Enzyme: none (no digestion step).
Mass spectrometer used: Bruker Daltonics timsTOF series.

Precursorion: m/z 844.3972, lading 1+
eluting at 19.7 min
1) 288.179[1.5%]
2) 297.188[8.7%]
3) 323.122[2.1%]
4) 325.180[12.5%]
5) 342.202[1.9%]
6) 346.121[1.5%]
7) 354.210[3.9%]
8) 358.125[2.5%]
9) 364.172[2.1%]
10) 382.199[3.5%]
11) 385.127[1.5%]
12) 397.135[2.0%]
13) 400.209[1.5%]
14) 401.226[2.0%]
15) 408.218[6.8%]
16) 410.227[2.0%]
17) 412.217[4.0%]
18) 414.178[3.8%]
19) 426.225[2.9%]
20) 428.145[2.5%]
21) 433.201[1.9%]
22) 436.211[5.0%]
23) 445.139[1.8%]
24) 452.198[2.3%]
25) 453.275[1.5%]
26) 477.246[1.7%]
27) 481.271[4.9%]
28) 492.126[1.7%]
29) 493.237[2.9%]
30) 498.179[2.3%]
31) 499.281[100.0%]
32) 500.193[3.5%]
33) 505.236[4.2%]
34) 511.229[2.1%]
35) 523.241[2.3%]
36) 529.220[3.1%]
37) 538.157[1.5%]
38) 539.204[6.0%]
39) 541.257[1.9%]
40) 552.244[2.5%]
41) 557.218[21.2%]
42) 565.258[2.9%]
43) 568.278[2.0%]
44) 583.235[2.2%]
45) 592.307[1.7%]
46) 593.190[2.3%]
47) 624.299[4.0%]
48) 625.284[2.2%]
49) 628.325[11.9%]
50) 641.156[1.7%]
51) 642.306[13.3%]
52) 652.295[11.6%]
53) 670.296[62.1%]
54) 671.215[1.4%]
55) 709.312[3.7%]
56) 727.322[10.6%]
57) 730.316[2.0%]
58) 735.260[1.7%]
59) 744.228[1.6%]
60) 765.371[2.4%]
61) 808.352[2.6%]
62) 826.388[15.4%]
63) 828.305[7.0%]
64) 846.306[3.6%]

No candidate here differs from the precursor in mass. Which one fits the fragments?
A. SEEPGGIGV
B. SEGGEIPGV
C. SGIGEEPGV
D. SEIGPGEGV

SEEPGGIGV, listed as A. Matching b and y ions: 7 for A, 3 for B, 2 for C and 4 for D.

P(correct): 99%
Annotated peaks: 325.180 = int PGGI, 346.121 = b3, 382.199 = int PGGIG, 499.281 = y6, 500.193 = b5, 529.220 = a6, 539.204 = b6-H2O, 557.218 = b6, 628.325 = y7, 642.306 = a7, 652.295 = b7-H2O, 670.296 = b7, 709.312 = b8-H2O, 727.322 = b8, 826.388 = parent-H2O